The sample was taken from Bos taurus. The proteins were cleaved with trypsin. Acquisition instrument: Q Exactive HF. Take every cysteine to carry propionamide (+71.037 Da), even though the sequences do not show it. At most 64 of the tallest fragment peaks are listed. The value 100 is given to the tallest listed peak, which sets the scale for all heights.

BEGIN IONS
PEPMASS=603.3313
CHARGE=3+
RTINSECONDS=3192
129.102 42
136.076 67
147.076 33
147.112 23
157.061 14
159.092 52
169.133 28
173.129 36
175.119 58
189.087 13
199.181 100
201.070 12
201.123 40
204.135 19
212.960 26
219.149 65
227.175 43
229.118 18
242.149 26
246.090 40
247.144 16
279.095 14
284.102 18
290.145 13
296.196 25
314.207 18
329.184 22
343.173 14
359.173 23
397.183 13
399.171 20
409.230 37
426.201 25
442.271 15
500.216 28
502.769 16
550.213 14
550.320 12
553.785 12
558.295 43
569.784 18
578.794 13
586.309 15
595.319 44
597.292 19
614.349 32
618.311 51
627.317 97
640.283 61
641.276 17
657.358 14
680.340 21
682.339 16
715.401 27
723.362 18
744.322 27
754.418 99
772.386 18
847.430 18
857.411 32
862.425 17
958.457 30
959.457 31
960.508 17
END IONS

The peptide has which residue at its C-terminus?
Residue: arginine (R).

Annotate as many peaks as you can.
ion	m/z
a2	199.18
y7	754.42
y12²⁺	627.32
y1	175.12
y12-H2O²⁺	618.31
y12-CH4SO²⁺	595.32
y5	558.30
b2	227.18
internal PPGM[+15.9949]T	500.22
b3-H2O	296.20
y6²⁺	329.18
internal PPGM[+15.9949]	399.17
y11-H2O²⁺	569.78
b3	314.21
y13-H2O²⁺	682.34
y6	657.36
y11²⁺	578.79

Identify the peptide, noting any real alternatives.
1) LLSLQPPGM[+15.9949]TPVSQAPR: very high